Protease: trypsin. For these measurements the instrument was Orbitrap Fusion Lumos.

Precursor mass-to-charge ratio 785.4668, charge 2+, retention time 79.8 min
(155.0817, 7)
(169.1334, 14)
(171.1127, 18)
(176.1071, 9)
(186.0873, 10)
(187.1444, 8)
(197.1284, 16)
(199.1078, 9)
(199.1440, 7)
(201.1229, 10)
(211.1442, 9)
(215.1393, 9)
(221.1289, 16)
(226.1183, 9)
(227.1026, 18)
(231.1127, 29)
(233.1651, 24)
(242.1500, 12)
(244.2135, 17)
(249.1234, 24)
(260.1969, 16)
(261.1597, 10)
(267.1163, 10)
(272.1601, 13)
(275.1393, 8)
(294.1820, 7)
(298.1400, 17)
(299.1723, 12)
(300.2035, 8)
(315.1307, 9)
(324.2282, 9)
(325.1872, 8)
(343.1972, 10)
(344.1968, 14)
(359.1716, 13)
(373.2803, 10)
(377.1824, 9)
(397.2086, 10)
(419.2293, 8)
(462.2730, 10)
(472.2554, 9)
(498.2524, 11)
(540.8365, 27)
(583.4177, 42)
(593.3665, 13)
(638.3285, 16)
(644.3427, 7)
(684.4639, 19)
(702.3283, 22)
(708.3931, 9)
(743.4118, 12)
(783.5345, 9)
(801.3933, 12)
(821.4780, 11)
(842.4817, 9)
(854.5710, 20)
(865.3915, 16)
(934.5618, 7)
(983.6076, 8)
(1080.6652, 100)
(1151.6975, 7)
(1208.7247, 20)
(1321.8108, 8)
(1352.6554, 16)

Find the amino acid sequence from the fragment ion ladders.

Given a precursor m/z of 785.4668 and a charge of 2+, the neutral mass equals 1568.919 Da.

The y series is read from the C-terminus and starts from water plus a proton (19.018):
y2 260.1969: +241.1791 = a gap, perhaps K + L/I
y3 373.2803: +113.0834 = L/I
y5 583.4177: +210.1374 = a gap, perhaps L/I + P
y6 684.4639: +101.0462 = T
y7 783.5345: +99.0706 = V
y8 854.5710: +71.0365 = A
y9 983.6076: +129.0366 = E
y10 1080.6652: +97.0576 = P
y11 1151.6975: +71.0323 = A
y12 1208.7247: +57.0272 = G
y13 1321.8108: +113.0861 = L/I
From: last y ion; to: whole peptide (MH+); difference: 248.12 = a gap, perhaps F + T

b fragments, read from the N-terminus, starting with one proton (1.007):
b2 249.1234: +248.1161 = a gap, perhaps F + T
b4 419.2293: +170.1059 = a gap, perhaps A + V, or G + L/I

Sequence with mass gaps: [248.1161]LGAPEAVT[210.1374]L[241.1791]. Read L as L or I.

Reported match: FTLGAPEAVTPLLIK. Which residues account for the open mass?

Gap 248.1161 -> FT (248.116)
Gap 210.1374 -> PL (210.137)
Gap 241.1791 -> IK (241.179)
Whole peptide: calculated 1568.918 Da, measured 1568.919.

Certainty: 99%
Peak assignments:
  171.1127 LG internal
  187.1444 TL-CO internal
  197.1284 TL-H2O internal
  199.1078 TP internal
  201.1229 VT internal
  211.1442 PL internal
  215.1393 TL internal
  221.1289 a(2)
  226.1183 GAP internal
  227.1026 PE internal
  231.1127 b(2)-H2O
  242.1500 LGA internal
  249.1234 b(2)
  260.1969 y(2)
  272.1601 TLG internal
  298.1400 APE internal
  324.2282 PLL internal
  343.1972 TLGA internal
  344.1968 b(3)-H2O
  373.2803 y(3)
  397.2086 PEAV internal
  419.2293 b(4)
  472.2554 b(5)-H2O
  498.2524 PEAVT internal
  540.8365 y(10)^2+
  583.4177 y(5)
  684.4639 y(6)
  783.5345 y(7)
  854.5710 y(8)
  983.6076 y(9)
  1080.6652 y(10)
  1151.6975 y(11)
  1208.7247 y(12)
  1321.8108 y(13)